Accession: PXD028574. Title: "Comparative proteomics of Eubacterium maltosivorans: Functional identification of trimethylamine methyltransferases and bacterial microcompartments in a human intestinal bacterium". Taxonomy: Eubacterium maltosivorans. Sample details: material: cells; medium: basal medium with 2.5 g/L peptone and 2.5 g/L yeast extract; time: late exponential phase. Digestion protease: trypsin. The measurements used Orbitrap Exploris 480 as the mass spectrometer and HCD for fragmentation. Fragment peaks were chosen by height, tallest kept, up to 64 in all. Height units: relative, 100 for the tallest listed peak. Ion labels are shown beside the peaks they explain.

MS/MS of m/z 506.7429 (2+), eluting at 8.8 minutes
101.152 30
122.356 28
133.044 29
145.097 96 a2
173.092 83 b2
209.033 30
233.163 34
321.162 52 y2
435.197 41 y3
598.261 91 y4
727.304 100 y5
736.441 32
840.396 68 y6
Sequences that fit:
- TAIEYNC[Propionamide]K	favoured
Precursor neutral mass: 1011.471 Da